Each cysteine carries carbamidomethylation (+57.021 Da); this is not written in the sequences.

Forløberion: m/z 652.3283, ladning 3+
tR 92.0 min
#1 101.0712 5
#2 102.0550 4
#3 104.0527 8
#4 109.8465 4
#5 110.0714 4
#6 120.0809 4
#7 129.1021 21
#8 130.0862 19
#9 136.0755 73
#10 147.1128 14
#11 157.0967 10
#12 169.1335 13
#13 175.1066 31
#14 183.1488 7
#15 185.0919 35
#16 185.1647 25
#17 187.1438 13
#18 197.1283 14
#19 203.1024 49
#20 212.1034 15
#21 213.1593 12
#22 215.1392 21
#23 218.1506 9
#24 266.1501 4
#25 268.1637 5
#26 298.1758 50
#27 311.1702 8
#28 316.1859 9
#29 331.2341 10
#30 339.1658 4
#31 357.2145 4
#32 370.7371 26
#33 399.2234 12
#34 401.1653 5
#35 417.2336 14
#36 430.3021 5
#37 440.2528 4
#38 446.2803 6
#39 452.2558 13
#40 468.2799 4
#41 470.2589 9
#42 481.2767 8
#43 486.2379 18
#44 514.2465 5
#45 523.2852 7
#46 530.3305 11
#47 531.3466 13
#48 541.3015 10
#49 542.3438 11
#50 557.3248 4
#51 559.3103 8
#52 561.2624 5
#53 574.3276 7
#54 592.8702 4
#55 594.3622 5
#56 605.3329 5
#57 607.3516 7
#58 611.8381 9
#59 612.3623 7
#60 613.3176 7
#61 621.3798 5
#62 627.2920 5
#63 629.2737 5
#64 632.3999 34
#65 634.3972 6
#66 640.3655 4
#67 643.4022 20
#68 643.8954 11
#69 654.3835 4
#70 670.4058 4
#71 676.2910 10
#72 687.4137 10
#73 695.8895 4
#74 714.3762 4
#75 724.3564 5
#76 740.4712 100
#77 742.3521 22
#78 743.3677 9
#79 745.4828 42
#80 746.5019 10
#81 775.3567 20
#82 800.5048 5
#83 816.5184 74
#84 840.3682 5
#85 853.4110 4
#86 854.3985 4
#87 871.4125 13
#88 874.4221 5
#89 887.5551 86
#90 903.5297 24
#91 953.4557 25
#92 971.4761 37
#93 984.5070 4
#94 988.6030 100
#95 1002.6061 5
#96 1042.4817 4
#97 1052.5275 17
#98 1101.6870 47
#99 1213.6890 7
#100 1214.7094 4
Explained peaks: a1+ at 101.0712, imm. E at 102.0550, imm. M at 104.0527, y8++ at 486.2379, y4+ at 561.2624, b5+ at 627.2920, y5+ at 676.2910, y6+ at 775.3567, b7-H2O+ at 853.4110, b7-NH3+ at 854.3985, b7+ at 871.4125, y7+ at 874.4221, y8-H2O+ at 953.4557, y8+ at 971.4761, b8+ at 984.5070
Best candidate: QPLQCIMIPVVDEEQR
Estimated confidence: 90%
Matched intensity: 11%
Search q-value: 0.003
Taxon: Bacteroides intestinalis
Neutral mass: 1953.963 Da
Stretches of unproven order: Q1-C5, I6-M7, E13-R16
Likely co-fragmented peptide: TTLTAAITTVLAK/2 at m/z 652.40, with y1+ at 147.1128, b2+ at 203.1024, y2+ at 218.1506, b3+ at 316.1859, y3+ at 331.2341, b4+ at 417.2336, y4+ at 430.3021, y5+ at 531.3466, b6+ at 559.3103, y6+ at 632.3999, y7+ at 745.4828, y8+ at 816.5184, y9+ at 887.5551, y10+ at 988.6030, y11+ at 1101.6870

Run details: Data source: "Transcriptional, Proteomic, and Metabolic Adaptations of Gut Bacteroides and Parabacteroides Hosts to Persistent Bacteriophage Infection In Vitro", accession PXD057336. Digestion protease: trypsin. Instrument: Orbitrap Exploris 480; fragmentation: HCD.